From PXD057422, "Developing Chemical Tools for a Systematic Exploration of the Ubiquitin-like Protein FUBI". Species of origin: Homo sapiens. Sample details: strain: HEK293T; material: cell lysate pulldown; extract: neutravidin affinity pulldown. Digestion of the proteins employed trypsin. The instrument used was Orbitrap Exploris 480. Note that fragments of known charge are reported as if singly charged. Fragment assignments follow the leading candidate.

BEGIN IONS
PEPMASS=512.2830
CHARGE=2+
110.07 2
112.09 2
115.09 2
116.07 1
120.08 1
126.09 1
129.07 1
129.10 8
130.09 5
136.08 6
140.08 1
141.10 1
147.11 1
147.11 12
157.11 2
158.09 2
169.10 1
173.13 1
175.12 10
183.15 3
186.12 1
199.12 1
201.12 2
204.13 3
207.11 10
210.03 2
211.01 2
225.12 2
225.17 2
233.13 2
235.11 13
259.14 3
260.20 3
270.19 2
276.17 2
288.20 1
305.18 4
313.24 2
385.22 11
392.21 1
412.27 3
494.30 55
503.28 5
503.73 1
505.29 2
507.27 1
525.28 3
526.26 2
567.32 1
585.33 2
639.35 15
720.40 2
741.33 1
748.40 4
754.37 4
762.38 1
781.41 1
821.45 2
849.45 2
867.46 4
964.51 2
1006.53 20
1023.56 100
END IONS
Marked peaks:
175.12 y1
276.17 y2
526.26 y4
639.35 y5
754.37 y6
867.46 y7
270.19 b2
385.22 b3
585.33 b5
748.40 b6
849.45 b7
157.11 y1-H2O
158.09 y1-NH3
259.14 y2-NH3
567.32 b5-H2O
720.40 a6
821.45 a7
503.28 precursor-H2O++
1023.56 precursor
112.09 imm R-NH3
136.08 imm Y
Likeliest peptide: RLN[+0.9840]ISYTR
Estimated confidence: 0.99
Also possible: none found
Modified residues: deamidation on N3
Chemical formula: C44H74N14O14
Calculated mass: 1022.5509 Da
Matched intensity: 50%
Bond coverage: 7 of 7
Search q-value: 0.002
Species: Homo sapiens
Precursor neutral mass: 1022.551 Da
Residues the ladder does not order: none